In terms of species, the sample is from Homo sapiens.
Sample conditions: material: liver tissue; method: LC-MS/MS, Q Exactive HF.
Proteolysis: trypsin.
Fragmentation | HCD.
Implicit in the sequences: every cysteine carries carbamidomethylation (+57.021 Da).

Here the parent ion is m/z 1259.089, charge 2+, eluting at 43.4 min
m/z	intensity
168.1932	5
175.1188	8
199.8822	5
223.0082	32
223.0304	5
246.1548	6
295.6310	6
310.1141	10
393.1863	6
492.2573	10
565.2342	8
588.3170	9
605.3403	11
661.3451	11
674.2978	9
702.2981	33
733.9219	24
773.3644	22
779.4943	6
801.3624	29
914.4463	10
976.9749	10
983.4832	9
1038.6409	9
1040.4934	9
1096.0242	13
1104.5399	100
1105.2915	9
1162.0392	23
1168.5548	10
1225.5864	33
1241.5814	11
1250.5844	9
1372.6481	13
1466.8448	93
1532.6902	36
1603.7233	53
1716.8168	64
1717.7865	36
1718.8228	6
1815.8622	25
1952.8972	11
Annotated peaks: 175.1188 [y1]; 246.1548 [y2]; 310.1141 [b3]; 393.1863 [int. PSAH]; 492.2573 [int. PSAHV]; 565.2342 [b6]; 605.3403 [int. PSAHVL]; 661.3451 [y6]; 674.2978 [a7]; 702.2981 [b7]; 773.3644 [a8]; 801.3624 [b8]; 914.4463 [b9]; 976.9749 [y19(2+)]; 983.4832 [y9]; 1040.4934 [y10]; 1096.0242 [y22-NH3(2+)]; 1104.5399 [y22(2+)]; 1162.0392 [y23(2+)]; 1168.5548 [y12]; 1225.5864 [y13]; 1250.5844 [prec-NH3(2+)]; 1372.6481 [y14]; 1532.6902 [y15]; 1603.7233 [y16]; 1716.8168 [y17]; 1815.8622 [y18]; 1952.8972 [y19]
Interpretation: GHDPSAHVLACFGGAGGQHACAIAR
Probability correct: 0.99
Lower-ranked matches: -
Modifications: only the fixed ones | Elemental formula: C105H161N37O32S2 | Explained intensity: 70% | Backbone bonds with an ion: 15 of 24 | Organism: Homo sapiens | Order not fixed by the main ion series: G1-H2, P4-A6, G14-A15, G17-H19, A20-I23